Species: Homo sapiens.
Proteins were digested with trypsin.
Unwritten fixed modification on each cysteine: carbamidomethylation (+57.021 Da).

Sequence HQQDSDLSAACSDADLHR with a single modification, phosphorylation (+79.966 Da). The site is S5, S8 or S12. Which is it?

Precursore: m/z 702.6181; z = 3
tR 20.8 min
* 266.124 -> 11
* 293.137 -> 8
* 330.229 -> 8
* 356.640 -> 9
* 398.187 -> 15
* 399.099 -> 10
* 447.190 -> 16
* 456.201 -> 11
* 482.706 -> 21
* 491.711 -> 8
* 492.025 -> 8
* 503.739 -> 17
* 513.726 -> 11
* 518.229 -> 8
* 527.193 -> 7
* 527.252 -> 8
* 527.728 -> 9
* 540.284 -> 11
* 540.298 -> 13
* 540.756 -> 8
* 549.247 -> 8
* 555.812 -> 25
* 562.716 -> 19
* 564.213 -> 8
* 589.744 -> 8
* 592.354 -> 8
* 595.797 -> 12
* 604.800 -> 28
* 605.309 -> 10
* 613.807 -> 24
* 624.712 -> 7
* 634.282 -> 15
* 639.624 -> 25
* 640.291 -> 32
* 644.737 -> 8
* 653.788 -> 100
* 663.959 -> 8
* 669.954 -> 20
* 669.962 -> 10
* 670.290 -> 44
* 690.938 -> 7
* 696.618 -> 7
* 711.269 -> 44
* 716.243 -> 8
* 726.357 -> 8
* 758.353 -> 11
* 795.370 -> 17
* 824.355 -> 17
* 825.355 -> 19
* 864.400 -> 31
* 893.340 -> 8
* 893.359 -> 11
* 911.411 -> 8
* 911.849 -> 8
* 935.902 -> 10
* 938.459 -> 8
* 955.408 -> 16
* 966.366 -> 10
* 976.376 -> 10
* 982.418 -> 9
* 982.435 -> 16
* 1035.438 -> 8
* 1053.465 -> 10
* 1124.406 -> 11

Modification site S12, peptide HQQDSDLSAACS(ph)DADLHR. With the modification on S12 there is a fit to b8++ at 456.201, y9++ at 562.716 and y9+ at 1124.406; with it on S8 there is not. When tested against y9++ at 562.716, b6+ at 711.269 and b7+ at 824.355, the placement at S12 holds and the placement at S5 does not.

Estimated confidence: high
Assigned peaks:
ion	m/z
b2+	266.124
y7-H3PO4++	398.187
b8-H2O++	447.190
b8++	456.201
b9-H2O++	482.706
b9++	491.711
y9-H3PO4++	513.726
b10-H2O++	518.229
y8++	527.193
y4+	540.284
y10-H3PO4++	549.247
y9++	562.716
parent-H3PO4+++	669.954
parent-H3PO4+++ iso1	670.290
parent-H2O+++	696.618
b6+	711.269
y6+	726.357
y7-H3PO4+	795.370
b7+	824.355
y7+	893.359
y16-H2O++	911.849
y17-H3PO4++	935.902
y8-H3PO4+	955.408
b17++	966.366
y17-NH3++	976.376
b9+	982.418
b10-H2O+	1035.438
b10+	1053.465
y9+	1124.406